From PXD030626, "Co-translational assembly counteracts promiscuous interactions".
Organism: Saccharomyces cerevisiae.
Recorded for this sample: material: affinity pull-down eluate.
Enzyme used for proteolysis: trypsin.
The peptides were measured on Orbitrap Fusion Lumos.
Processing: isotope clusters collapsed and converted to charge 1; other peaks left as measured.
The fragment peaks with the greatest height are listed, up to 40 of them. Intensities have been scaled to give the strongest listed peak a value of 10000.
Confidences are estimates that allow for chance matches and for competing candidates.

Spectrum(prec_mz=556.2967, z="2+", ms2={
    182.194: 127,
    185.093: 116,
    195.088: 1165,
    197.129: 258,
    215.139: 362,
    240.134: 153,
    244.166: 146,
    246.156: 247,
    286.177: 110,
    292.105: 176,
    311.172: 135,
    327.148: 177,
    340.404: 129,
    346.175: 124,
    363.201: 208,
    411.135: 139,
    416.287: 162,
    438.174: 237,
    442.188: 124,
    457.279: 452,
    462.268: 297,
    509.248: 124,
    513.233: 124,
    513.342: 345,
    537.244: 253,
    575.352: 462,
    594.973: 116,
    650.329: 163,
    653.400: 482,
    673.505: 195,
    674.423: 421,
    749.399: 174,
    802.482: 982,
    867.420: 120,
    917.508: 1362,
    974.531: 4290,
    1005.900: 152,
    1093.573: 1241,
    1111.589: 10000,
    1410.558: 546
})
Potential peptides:
1) HGDQVLVSTR, 99%
Formula: C46H78N16O16 | Monoisotopic mass: 1110.5782 Da | Error: +0.6 ppm | Share of listed intensity explained: 77% | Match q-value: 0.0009 | Protein's organism: Saccharomyces cerevisiae | Neutral mass: 1110.579 Da | Cleavage: one end was not made by the enzyme | Order taken from the database: S8-R10
Peak assignments:
195.088  b2
292.105  b3-H2O
346.175  y3-NH3
363.201  y3
438.174  b4
462.268  y4
509.248  a5
537.244  b5
575.352  y5
650.329  b6
674.423  y6
749.399  b7
802.482  y7
917.508  y8
974.531  y9
1111.589  prec